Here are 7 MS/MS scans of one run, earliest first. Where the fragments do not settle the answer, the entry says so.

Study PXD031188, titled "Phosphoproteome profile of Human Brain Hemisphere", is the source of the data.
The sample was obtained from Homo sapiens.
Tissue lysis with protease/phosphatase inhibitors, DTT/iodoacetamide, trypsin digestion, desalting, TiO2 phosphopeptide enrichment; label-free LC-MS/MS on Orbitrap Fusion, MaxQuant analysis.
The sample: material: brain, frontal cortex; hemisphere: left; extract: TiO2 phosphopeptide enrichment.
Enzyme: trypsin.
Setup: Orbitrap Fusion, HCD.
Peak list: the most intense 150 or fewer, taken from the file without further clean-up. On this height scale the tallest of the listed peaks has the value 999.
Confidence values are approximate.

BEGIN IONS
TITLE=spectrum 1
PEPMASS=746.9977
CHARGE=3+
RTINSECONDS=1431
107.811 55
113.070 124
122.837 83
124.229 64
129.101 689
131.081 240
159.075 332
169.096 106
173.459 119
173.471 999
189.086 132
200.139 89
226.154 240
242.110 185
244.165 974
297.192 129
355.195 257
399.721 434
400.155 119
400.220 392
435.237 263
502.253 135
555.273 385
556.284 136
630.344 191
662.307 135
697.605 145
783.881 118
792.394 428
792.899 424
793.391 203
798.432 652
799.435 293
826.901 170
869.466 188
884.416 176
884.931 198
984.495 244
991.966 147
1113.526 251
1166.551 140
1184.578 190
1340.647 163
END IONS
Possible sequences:
- ASTDNS[Phospho]PSSKAEDAPAKEEPK: 95%
Modified residues: phosphorylation on S6 | Chemical formula: C88H144N25O41P | Matched intensity: 76% | Source protein: Neuromodulin (GAP43, P17677) | Protein's organism: Homo sapiens
Explained peaks: y1-18 at 129.10 | a2 at 131.08 | b2 at 159.08 | internal-AP at 169.10 | internal-ST at 189.09 | internal-KA at 200.14 | y2-18 at 226.15 | b3-18 at 242.11 | y2 at 244.17 | internal-PAK at 297.19 | y3-18 at 355.20 | y7(2+) at 399.72 | internal-PSSK at 400.22 | y8(2+) at 435.24 | y4 at 502.25 | internal-PAKEE at 555.27 | y5 at 630.34 | y15-17(2+) at 783.88 | y15(2+) at 792.39 | y15(2+) M+1 at 792.90 | y7 at 798.43 | y7 M+1 at 799.44 | y16-98(2+) at 826.90 | y8 at 869.47 | y9 at 984.50 | y19-98(2+) at 991.97 | y10 at 1113.53 | y11-18 at 1166.55 | y11 at 1184.58

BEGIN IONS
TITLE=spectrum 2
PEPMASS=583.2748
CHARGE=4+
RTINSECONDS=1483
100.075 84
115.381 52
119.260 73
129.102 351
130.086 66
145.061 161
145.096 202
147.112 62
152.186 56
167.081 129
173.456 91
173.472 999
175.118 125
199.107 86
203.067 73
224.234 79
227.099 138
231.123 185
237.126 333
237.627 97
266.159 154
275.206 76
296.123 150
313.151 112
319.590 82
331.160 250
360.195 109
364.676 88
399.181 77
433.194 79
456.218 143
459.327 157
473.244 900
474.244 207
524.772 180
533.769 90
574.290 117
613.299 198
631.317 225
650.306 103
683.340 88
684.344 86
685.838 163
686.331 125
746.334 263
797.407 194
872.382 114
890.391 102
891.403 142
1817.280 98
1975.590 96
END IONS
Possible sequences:
- KHPGGGESDAS[Phospho]PEAGSGGGGVALKK: 45%
- KHPGGGESDASPEAGS[Phospho]GGGGVALKK: 10%
Explained peaks for the leading candidate: y1-18 at 129.10 | y1-17 at 130.09 | y1 at 147.11 | b2 at 266.16 | y2 at 275.21 | b9(2+) at 433.19 | y4 at 459.33 | y19-17(2+) at 890.39

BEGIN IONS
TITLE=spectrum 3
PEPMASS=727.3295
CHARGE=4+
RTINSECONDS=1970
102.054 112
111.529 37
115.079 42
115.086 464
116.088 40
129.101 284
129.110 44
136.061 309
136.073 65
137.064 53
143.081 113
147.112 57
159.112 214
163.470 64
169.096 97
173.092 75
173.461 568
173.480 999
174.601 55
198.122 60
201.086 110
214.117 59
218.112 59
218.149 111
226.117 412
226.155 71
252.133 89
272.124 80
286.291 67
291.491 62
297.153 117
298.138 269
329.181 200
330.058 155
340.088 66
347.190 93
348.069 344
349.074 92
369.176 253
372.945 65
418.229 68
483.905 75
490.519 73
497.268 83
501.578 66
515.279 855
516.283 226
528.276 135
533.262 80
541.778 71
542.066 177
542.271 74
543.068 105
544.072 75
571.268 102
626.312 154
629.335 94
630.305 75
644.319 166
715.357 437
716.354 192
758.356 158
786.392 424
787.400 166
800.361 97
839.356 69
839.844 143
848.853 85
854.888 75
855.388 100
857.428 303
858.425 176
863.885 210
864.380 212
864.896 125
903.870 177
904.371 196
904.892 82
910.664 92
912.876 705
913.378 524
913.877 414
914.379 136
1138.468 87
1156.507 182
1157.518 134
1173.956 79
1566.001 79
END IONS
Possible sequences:
- KAEGAATEEEGT[Phospho]PKESEPQAAAEPAEAK: 85%
- KAEGAATEEEGTPKES[Phospho]EPQAAAEPAEAK: 10%
- KAEGAAT[Phospho]EEEGTPKESEPQAAAEPAEAK: 5%
Modified residues: phosphorylation on T12 | Chemical formula: C117H189N32O52P | Matched intensity: 67% | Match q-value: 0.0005 | Source protein: Brain acid soluble protein 1 (BASP1, P80723) | Protein's organism: Homo sapiens
Explained peaks for the leading candidate: immonium E at 102.05 | internal-AA-28 at 115.09 | internal-AA-28 M+1 at 116.09 | y1-18 at 129.10 | internal-AA at 143.08 | y1 at 147.11 | internal-PA at 169.10 | internal-AT at 173.09 | internal-PQ-28 at 198.12 | internal-AE at 201.09 | internal-AAA at 214.12 | y2 at 218.15 | internal-PQ at 226.12 | internal-PK at 226.16 | internal-AAE at 272.12 | internal-PQA at 297.15 | internal-AEP at 298.14 | b3 at 329.18 | y3 at 347.19 | b4-17 at 369.18 | y4 at 418.23 | y5-18 at 497.27 | y5 at 515.28 | y5 M+1 at 516.28 | b6 at 528.28 | y11-17(2+) at 533.26 | y11(2+) at 541.78 | internal-PKESE at 571.27 | y6-18 at 626.31 | b7 at 629.34 | y6 at 644.32 | y7 at 715.36 | y7 M+1 at 716.35 | b8 at 758.36 | y8 at 786.39 | y8 M+1 at 787.40 | b16-18(2+) at 839.36 | b16-17(2+) at 839.84 | y9 at 857.43 | y9 M+1 at 858.43 | b17-98(2+) at 863.89 | b17-98(2+) M+1 at 864.38 | b17-18(2+) at 903.87 | b17-18(2+) M+1 at 904.37 | b17(2+) at 912.88 | b17(2+) M+1 at 913.38 | b17(2+) M+2 at 913.88 | b17(2+) M+3 at 914.38 | b12-98 at 1156.51 | b12-98 M+1 at 1157.52

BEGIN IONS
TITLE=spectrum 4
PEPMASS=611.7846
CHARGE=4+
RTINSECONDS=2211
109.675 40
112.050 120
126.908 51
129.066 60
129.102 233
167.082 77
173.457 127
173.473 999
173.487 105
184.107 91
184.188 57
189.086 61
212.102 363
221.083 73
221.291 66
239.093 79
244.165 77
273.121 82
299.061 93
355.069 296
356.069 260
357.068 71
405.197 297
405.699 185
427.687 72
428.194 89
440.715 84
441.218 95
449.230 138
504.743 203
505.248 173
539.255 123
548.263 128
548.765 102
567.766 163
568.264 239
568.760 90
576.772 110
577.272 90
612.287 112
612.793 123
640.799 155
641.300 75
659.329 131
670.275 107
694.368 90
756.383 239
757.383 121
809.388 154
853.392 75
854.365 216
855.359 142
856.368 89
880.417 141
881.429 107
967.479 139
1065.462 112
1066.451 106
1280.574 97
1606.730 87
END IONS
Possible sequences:
- REHASIDAQSGAGVPNPSTSAS[Phospho]PK: 70%
- REHASIDAQSGAGVPNPSTS[Phospho]ASPK: 15%
- REHASIDAQSGAGVPNPST[Phospho]SASPK: 10%
Source protein: NAD-dependent protein deacetylase sirtuin-2 (SIRT2, Q8IXJ6) | Protein's organism: Homo sapiens
Explained peaks for the leading candidate: internal-GA at 129.07 | y1-18 at 129.10 | internal-PN-28 at 184.11 | internal-ST at 189.09 | internal-PN at 212.10 | y2 at 244.17 | b7(2+) at 405.20 | b7(2+) M+1 at 405.70 | y8(2+) at 427.69 | b8(2+) at 440.72 | b9(2+) at 504.74 | b9(2+) M+1 at 505.25 | b10-18(2+) at 539.26 | b10(2+) at 548.26 | b10(2+) M+1 at 548.77 | b11-18(2+) at 567.77 | b11-17(2+) at 568.26 | b11(2+) at 576.77 | b11(2+) M+1 at 577.27 | b13(2+) at 640.80 | b13(2+) M+1 at 641.30 | y7-98 at 659.33 | y6 at 670.28 | b6 at 694.37 | y8-98 at 756.38 | y8-98 M+1 at 757.38 | b7 at 809.39 | y8 at 854.37 | b8 at 880.42 | y10-98 at 967.48 | y10 at 1065.46 | b13 at 1280.57

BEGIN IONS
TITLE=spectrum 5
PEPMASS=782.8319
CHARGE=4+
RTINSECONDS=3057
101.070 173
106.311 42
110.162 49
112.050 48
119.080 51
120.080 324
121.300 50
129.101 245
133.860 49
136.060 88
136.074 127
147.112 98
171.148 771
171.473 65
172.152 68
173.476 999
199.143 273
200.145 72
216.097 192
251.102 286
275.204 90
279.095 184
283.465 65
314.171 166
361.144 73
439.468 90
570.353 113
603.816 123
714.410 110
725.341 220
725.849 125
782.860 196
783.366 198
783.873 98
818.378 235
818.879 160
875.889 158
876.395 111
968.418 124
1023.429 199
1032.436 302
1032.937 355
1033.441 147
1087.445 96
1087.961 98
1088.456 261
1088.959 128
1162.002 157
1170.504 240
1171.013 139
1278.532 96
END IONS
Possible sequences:
- VVDYSQFQES[Phospho]DDADEDYGRDSGPPTKK: 80%
- VVDYS[Phospho]QFQESDDADEDYGRDSGPPTKK: 10%
Source protein: Nuclear ubiquitous casein and cyclin-dependent kinase substrate 1 (NUCKS1, Q9H1E3) | Protein's organism: Homo sapiens
Explained peaks for the leading candidate: immonium Q at 101.07 | immonium F at 120.08 | y1-18 at 129.10 | immonium Y at 136.07 | y1 at 147.11 | a2 at 171.15 | a2 M+1 at 172.15 | b2 at 199.14 | b2 M+1 at 200.15 | internal-SQ at 216.10 | internal-YS at 251.10 | y2 at 275.20 | internal-DY at 279.10 | b3 at 314.17 | y5 at 570.35 | y7 at 714.41 | y13(2+) at 725.34 | y13(2+) M+1 at 725.85 | y15(2+) at 818.38 | y15(2+) M+1 at 818.88 | y16(2+) at 875.89 | y16(2+) M+1 at 876.40 | y19-98(2+) at 1032.44 | y19-98(2+) M+1 at 1032.94 | y19-98(2+) M+2 at 1033.44

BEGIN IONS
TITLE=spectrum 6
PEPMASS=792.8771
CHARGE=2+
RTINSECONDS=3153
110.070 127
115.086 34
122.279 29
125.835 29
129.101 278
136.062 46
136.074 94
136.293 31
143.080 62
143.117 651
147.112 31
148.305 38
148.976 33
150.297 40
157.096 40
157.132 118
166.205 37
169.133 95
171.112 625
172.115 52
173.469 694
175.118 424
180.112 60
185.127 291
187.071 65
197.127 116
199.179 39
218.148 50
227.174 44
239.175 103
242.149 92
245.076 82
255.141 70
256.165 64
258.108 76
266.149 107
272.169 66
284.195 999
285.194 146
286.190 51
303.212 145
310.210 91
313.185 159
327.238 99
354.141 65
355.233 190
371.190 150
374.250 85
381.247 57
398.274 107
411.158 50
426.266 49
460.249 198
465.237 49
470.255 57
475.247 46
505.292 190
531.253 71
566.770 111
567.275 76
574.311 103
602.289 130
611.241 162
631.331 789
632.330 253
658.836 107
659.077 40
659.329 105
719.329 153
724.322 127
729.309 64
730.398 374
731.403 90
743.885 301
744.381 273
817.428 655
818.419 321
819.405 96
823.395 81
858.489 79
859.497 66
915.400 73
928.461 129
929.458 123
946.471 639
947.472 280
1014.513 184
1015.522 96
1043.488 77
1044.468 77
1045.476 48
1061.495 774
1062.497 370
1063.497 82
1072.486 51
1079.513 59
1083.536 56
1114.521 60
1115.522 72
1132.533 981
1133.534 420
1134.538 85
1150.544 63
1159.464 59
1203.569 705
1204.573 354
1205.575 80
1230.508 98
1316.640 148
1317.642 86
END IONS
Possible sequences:
- GILAADESVGS[Phospho]MAKR: 99%
Modified residues: phosphorylation on S11 | Chemical formula: C62H110N19O25PS | Matched intensity: 72% | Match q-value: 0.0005 | Source protein: Fructose-bisphosphate aldolase C (ALDOC, P09972) | Protein's organism: Homo sapiens
Explained peaks: internal-AA-28 at 115.09 | internal-VG-28 at 129.10 | internal-AA at 143.08 | a2 at 143.12 | internal-VG at 157.10 | internal-LA-28 at 157.13 | b2 at 171.11 | b2 M+1 at 172.12 | y1 at 175.12 | internal-LA at 185.13 | internal-AD at 187.07 | internal-IL-28 at 199.18 | internal-IL at 227.17 | internal-DE at 245.08 | internal-LAA at 256.17 | internal-AAD at 258.11 | b3 at 284.20 | y2-17 at 286.19 | y2 at 303.21 | a4 at 327.24 | b4 at 355.23 | internal-LAAD at 371.19 | y3 at 374.25 | a5 at 398.27 | b5 at 426.27 | y4 at 505.29 | y10-98(2+) at 531.25 | y11-98(2+) at 566.77 | y11-98(2+) M+1 at 567.28 | y5-98 at 574.31 | y12-98(2+) at 602.29 | y6-98 at 631.33 | y6-98 M+1 at 632.33 | y13-98(2+) at 658.84 | y6 at 729.31 | y7-98 at 730.40 | y7-98 M+1 at 731.40 | precursor-98(2+) at 743.89 | precursor-98(2+) M+1 at 744.38 | y8-98 at 817.43 | y8 at 915.40 | y9-98 at 946.47 | y9-98 M+1 at 947.47 | y10-98 at 1061.50 | y10-98 M+1 at 1062.50 | y10-98 M+2 at 1063.50 | y11-98 at 1132.53 | y11-98 M+1 at 1133.53 | y11-98 M+2 at 1134.54 | y10 at 1159.46 | y12-98 at 1203.57 | y12-98 M+1 at 1204.57 | y12-98 M+2 at 1205.58 | y11 at 1230.51 | y13-98 at 1316.64 | y13-98 M+1 at 1317.64

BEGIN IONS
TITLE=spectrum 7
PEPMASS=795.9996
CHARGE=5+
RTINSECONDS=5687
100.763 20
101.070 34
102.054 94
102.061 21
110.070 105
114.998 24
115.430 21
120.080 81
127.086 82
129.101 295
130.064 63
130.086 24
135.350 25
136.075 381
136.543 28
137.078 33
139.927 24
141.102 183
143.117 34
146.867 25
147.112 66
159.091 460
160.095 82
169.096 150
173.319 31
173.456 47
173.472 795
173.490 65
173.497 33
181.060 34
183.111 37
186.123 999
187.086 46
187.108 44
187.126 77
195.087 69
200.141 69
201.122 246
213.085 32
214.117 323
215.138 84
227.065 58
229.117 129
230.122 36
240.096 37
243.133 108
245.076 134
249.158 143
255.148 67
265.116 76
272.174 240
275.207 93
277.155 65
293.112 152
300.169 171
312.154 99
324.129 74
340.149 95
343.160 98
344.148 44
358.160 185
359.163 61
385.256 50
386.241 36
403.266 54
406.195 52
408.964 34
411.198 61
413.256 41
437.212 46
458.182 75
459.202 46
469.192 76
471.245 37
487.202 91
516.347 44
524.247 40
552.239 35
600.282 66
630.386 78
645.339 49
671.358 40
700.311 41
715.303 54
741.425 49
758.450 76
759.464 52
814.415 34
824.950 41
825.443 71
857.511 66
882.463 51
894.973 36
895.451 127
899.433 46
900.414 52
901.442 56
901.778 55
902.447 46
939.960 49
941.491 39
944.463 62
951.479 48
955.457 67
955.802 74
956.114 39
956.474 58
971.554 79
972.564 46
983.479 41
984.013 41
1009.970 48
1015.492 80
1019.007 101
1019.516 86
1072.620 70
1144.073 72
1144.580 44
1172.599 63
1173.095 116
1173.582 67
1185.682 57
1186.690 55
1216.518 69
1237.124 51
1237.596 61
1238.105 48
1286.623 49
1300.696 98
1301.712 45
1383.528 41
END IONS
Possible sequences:
- NVEDIELWLYEVEGHLASDDYGKDLTNVQNLQKK: 99%
Modified residues: none | Chemical formula: C176H271N45O60 | Matched intensity: 49% | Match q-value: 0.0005 | Source protein: Spectrin alpha chain, non-erythrocytic 1 (SPTAN1, Q13813) | Protein's organism: Homo sapiens
Explained peaks: immonium Q at 101.07 | immonium E at 102.05 | immonium H at 110.07 | y1-18 at 129.10 | y1-17 at 130.09 | immonium Y at 136.08 | immonium Y M+1 at 137.08 | y1 at 147.11 | immonium W at 159.09 | immonium W M+1 at 160.10 | a2 at 186.12 | a2 M+1 at 187.13 | b2 at 214.12 | y2 at 275.21 | internal-EGH at 324.13 | internal-EDI-18 at 340.15 | b3 at 343.16 | internal-EDI at 358.16 | internal-EDI M+1 at 359.16 | y3-18 at 385.26 | y3-17 at 386.24 | y3 at 403.27 | internal-LYE at 406.20 | internal-EGHL at 437.21 | b4 at 458.18 | internal-DIEL at 471.25 | internal-EDIE at 487.20 | y4 at 516.35 | y5 at 630.39 | b6 at 700.31 | y6-17 at 741.43 | y6 at 758.45 | y14(2+) at 824.95 | y7 at 857.51 | y15(2+) at 882.46 | y16(2+) at 939.96 | y25(3+) at 955.46 | y8 at 971.55 | y8 M+1 at 972.56 | y17(2+) at 983.48 | y18(2+) at 1019.01 | y18(2+) M+1 at 1019.52 | y9 at 1072.62 | y20(2+) at 1144.07 | y20(2+) M+1 at 1144.58 | y21(2+) at 1172.60 | y21(2+) M+1 at 1173.10 | y30(3+) at 1173.58 | y10 at 1185.68 | y10 M+1 at 1186.69 | y22(2+) at 1237.12 | y23(2+) at 1286.62 | y11 at 1300.70